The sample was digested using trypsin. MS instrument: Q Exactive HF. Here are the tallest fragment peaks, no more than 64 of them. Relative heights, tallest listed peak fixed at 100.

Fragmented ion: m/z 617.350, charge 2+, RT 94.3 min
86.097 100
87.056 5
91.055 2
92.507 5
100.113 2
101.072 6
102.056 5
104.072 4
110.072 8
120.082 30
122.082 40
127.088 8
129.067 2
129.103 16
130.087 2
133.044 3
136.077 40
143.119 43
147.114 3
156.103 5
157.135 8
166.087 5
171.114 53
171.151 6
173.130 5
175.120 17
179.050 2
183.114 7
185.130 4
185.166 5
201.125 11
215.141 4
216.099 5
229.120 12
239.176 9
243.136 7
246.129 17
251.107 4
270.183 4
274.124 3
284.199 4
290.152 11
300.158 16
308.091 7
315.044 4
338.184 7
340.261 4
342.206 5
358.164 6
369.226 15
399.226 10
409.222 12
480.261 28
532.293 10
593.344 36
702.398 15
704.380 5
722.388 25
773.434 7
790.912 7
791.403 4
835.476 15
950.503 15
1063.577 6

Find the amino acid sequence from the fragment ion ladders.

From precursor m/z 617.350 and charge 2+, the neutral mass comes to 1232.685 Da.

y series | from C-terminus | start H2O + H+ (19.018):
y1 175.120: +156.102 = R
y2 338.184: +163.064 = Y
y3 409.222: +71.038 = A
y4 480.261: +71.039 = A
y5 593.344: +113.083 = L/I
y6 722.388: +129.044 = E
y7 835.476: +113.088 = L/I
y8 950.503: +115.027 = D
y9 1063.577: +113.074 = L/I
MH+ minus the last y ion: 170.12 = a gap (could be A + V, or G + L/I, in either order)

b-ion series, N-terminus onward, starting at 1.007 (a proton):
b2 171.114: +170.107 = a gap (could be A + V, or G + L/I, in either order)
b3 284.199: +113.085 = L/I
b4 399.226: +115.027 = D

Putting the steps together: {170.107}LDLELAAYR. This is not a full sequence. Read L as L or I.

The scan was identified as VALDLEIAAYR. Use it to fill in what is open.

The gap of 170.107 is VA, calculated 170.106.
The peptide's calculated mass is 1232.676 Da.

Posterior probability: 0.99
Fragment ions: 175.120 is y1, 338.184 is y2, 409.222 is y3, 480.261 is y4, 593.344 is y5, 722.388 is y6, 835.476 is y7, 950.503 is y8, 1063.577 is y9, 532.293 is y9++, 171.114 is b2, 284.199 is b3, 399.226 is b4, 704.380 is y6-H2O, 143.119 is a2, 157.135 is AL-CO internal, 185.130 is AL internal, 201.125 is LD-CO internal, 215.141 is LE-CO internal, 229.120 is LD internal, 243.136 is LE internal, 300.158 is ALD internal, 342.206 is LDL internal, 358.164 is DLE internal, 86.097 is Imm-L/I, 102.056 is Imm-E, 136.077 is Imm-Y